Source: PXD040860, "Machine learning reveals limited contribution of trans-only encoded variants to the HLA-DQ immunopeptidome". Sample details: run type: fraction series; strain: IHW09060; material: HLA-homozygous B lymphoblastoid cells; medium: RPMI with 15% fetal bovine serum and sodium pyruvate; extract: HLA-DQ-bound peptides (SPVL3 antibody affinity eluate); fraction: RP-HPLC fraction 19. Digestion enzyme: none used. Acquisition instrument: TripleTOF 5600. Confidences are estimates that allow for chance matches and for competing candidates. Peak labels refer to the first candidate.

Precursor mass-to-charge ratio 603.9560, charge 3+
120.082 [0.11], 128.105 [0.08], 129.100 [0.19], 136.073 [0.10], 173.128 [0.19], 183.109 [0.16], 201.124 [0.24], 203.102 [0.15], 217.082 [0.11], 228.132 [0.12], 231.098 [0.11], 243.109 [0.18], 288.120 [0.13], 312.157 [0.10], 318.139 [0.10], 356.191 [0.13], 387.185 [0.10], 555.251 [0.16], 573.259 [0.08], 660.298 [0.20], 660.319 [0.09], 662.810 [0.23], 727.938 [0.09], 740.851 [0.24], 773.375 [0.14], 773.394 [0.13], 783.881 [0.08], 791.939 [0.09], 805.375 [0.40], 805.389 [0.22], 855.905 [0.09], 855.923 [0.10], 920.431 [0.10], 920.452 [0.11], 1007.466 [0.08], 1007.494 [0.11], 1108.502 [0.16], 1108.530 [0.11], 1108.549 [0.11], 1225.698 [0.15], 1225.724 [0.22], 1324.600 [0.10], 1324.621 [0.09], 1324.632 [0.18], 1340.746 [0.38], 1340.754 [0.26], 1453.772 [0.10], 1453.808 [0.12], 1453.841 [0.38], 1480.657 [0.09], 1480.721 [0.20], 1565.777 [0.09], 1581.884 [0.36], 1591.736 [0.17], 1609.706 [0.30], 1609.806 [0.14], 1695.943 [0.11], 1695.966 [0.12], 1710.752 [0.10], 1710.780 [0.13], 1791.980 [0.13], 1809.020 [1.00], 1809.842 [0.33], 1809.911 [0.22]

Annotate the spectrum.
{"243.109": "y2 +HS", "573.259": "y5 +KSD", "660.298": "y6 +S", "773.375": "y7 +L", "920.452": "y8 +F", "1007.466": "y9 +S", "1108.530": "y10 +T", "1324.600": "y12 +SE", "662.810": "y12^2", "1480.721": "y14 +GV", "740.851": "y14^2", "1609.706": "y15 +E", "805.375": "y15^2", "1710.780": "y16 +T", "855.905": "y16^2", "201.124": "b2 +VT", "387.185": "b4 +EG", "555.251": "y5-H2O", "1591.736": "y15-H2O", "183.109": "b2-H2O", "312.157": "b3-H2O", "173.128": "a2", "1809.842": "precursor", "288.120": "internal-TEG", "120.082": "immonium F"}

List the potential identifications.
VTEGVSETSFLSKSDHS, near certain

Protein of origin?
HLA class II histocompatibility antigen, DQ alpha 1 chain (HLA-DQA1, P01909), residues 153 to 169; it is shared, with other genes numbering 1.

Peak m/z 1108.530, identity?
The peak at m/z 1108.530 is assigned to y10, which represents the last 10 residues (TSFLSKSDHS), charge 1+.

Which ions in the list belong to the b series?
b2 and b4.